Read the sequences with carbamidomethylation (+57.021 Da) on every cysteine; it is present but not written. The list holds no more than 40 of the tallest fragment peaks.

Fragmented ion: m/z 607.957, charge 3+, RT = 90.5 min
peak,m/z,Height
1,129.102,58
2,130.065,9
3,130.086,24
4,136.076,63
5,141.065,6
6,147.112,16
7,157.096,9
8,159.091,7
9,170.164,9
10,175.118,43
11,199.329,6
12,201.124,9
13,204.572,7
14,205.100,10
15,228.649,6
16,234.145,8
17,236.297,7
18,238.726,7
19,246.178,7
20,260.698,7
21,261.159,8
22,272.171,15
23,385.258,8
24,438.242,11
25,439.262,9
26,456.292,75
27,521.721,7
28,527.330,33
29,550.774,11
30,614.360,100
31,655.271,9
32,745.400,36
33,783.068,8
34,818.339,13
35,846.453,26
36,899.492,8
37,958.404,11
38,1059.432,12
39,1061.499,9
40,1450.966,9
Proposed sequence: ANSHSSAYSATMSAPIAR, probability 90%
Elemental formula: C75H120N24O27S
Cleavages seen: 8 of 17
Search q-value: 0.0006
Observed mass: 1820.849 Da
Order taken from the database: A1-A7, S9-A10, P15-A17
What each peak is: 136.076 = imm. Y, 175.118 = y1, 228.649 = y4^2+, 439.262 = y4-NH3, 456.292 = y4, 527.330 = y5, 614.360 = y6, 655.271 = b7, 745.400 = y7, 818.339 = b8, 846.453 = y8, 958.404 = b10-H2O

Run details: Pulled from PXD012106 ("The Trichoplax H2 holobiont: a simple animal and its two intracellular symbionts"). Species of origin: Trichoplax sp. H2. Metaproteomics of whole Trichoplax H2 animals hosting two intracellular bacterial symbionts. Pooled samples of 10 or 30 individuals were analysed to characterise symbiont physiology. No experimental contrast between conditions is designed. Proteins were proteolysed with trypsin. These are HCD spectra acquired on Q Exactive.